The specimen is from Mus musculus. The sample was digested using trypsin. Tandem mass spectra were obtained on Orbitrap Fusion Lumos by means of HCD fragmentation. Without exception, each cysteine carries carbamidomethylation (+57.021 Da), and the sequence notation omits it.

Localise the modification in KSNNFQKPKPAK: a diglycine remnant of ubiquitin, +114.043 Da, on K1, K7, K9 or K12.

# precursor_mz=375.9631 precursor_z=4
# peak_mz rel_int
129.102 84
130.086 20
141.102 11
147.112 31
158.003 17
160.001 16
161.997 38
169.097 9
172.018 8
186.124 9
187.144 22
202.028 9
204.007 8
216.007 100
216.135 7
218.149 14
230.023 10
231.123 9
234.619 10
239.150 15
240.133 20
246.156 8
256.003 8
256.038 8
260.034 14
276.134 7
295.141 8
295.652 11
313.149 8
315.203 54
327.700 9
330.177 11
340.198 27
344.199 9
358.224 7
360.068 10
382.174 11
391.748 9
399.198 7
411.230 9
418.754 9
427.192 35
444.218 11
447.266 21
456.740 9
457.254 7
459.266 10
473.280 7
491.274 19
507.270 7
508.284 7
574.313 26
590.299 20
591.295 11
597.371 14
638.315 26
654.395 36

Putting the modification on K9 matches y5^2+ at 327.700 and y5 at 654.395; putting it on K7 does not. A modification at K9 accounts for y1 at 147.112, y2 at 218.149 and y3 at 315.203, whereas one at K12 does not. The modification must be on K9, not on K1, to fit y5^2+ at 327.700, b5 at 591.295 and y5 at 654.395. The site is K9, that is, KSNNFQKPK(+114.04)PAK.

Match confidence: 0.99
What each peak is: 147.112 (y1 +K) | 218.149 (y2 +A) | 315.203 (y3 +P) | 654.395 (y5 +PK(+114.04)) | 327.700 (y5^2+) | 391.748 (y6^2+ +K) | 216.135 (b2 +KS) | 330.177 (b3 +N) | 444.218 (b4 +N) | 591.295 (b5 +F) | 129.102 (y1-H2O) | 130.086 (y1-NH3) | 447.266 (y7-NH3^2+) | 313.149 (b3-NH3) | 427.192 (b4-NH3) | 508.284 (internal-PK(+114.04)PA)